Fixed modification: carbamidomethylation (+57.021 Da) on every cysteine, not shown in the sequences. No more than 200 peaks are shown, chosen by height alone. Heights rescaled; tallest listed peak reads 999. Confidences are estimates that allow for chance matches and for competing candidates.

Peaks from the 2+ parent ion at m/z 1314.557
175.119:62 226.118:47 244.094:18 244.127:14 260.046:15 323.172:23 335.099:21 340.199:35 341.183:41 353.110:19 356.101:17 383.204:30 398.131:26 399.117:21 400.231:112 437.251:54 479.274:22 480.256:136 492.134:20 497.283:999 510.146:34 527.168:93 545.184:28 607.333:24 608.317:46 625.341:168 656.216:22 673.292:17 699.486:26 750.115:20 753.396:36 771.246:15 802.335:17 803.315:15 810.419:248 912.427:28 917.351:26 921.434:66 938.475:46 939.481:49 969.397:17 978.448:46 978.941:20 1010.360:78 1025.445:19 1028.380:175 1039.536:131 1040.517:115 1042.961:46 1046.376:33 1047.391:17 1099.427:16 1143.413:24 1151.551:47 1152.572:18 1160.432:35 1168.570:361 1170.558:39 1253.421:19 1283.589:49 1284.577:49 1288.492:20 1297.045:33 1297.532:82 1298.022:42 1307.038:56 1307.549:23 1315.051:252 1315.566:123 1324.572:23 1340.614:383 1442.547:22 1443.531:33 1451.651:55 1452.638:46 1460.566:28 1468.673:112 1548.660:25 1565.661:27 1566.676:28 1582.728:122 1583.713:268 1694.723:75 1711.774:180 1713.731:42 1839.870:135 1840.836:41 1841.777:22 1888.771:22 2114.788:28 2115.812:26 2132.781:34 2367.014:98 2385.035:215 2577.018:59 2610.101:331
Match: EDGNEEDKENQGDETQGQQPPQR - high
Bond coverage: 16 of 22
Neutral mass: 2627.099 Da
Annotated peaks: [(175.119, "y1"), (400.231, "y3"), (497.283, "y4"), (625.341, "y5"), (753.396, "y6"), (810.419, "y7"), (938.475, "y8"), (1039.536, "y9"), (1168.570, "y10"), (1283.589, "y11"), (1340.614, "y12"), (1468.673, "y13"), (1582.728, "y14"), (1711.774, "y15"), (1839.870, "y16"), (545.184, "b5"), (917.351, "b8"), (1046.376, "b9"), (1160.432, "b10"), (1288.492, "b11"), (383.204, "y3-NH3"), (479.274, "y4-H2O"), (480.256, "y4-NH3"), (608.317, "y5-NH3"), (1151.551, "y10-NH3"), (1451.651, "y13-NH3"), (1694.723, "y15-NH3"), (2367.014, "y21-NH3"), (398.131, "b4-H2O"), (399.117, "b4-NH3"), (527.168, "b5-H2O"), (656.216, "b6-H2O"), (771.246, "b7-H2O"), (1028.380, "b9-H2O"), (1143.413, "b10-NH3"), (1442.547, "b13-H2O"), (1443.531, "b13-NH3"), (2114.788, "b19-NH3"), (226.118, "internal QP"), (244.094, "internal NE"), (244.127, "internal DK"), (323.172, "internal QPP"), (939.481, "y8 iso1")]

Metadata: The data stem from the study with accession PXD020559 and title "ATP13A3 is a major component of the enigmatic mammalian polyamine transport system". The origin of the sample is Cricetulus griseus. Sample conditions: strain: CHO cells; material: cells; extract: membrane fraction. The proteins had been digested by trypsin. Data were collected on Q Exactive HF. These are deconvoluted peaks, so an ion of higher charge, the precursor included, can appear at its 1+ m/z.